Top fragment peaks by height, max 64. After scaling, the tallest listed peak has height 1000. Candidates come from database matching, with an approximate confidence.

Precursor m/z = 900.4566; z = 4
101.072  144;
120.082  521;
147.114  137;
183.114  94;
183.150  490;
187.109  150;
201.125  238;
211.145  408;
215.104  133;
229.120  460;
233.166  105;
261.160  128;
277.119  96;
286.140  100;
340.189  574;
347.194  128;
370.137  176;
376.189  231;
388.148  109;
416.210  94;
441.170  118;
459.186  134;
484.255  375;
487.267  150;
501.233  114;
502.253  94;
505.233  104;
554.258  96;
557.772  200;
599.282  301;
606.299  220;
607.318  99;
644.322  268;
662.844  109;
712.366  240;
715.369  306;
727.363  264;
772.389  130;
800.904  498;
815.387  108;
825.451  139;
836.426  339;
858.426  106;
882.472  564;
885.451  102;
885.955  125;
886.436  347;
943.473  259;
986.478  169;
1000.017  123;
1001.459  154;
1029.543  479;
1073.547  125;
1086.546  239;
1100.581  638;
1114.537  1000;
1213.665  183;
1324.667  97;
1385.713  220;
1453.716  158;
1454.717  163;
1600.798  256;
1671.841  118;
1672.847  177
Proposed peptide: LDAGMRPGSTQPLEFLDVAGGTGDIAFGLLDHAEK
Probability correct: 0.99
PTMs: none | Monoisotopic mass: 3597.7773 Da | Bonds covered: 23 of 34 | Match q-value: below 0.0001 | Protein's organism: Candida albicans | Neutral mass: 3597.797 Da | Order taken from the database: L1-D2, A3-R6, P7-T10, A19-G20, G21-T22, G23-D24, A33-E34
Fragment assignments: 1114.537 -> b11, 1100.581 -> y10, 340.189 -> int(PLE), 882.472 -> y8, 120.082 -> imm F, 800.904 -> b15++, 183.150 -> int(PL-CO), 1029.543 -> y9, 229.120 -> b2, 211.145 -> int(PL), 484.255 -> y4, 836.426 -> y17++, 715.369 -> int(PLEFLD), 599.282 -> y5, 644.322 -> b6, 727.363 -> b14++, 943.473 -> y19++, 1600.798 -> b15, 712.366 -> y6, 1086.546 -> a11, 201.125 -> a2, 376.189 -> int(FLD), 1385.713 -> y13, 606.299 -> b12++, 557.772 -> b11++, 1213.665 -> y11, 1672.847 -> y17 isotope, 986.478 -> b10, 1454.717 -> b14 isotope, 1453.716 -> b14, 187.109 -> int(DV-CO), 101.072 -> imm Q, 825.451 -> y7, 147.114 -> y1, 215.104 -> int(DV), 772.389 -> y15++, 261.160 -> int(FL), 347.194 -> y3, 1073.547 -> y21++, 885.955 -> y18++, 1671.841 -> y17, 662.844 -> b13++, 233.166 -> int(FL-CO), 505.233 -> int(EFLD), 286.140 -> int(DVA), 1324.667 -> b13, 277.119 -> int(EF), 416.210 -> int(AGMR)

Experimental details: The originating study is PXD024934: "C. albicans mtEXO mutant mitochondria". Taxonomy: Candida albicans. Conditions of this sample: material: isolated mitochondria; extract: FASP trypsin digest. Enzymatic digestion was performed using trypsin. MS2 spectra: HCD, acquired on LTQ Orbitrap Elite.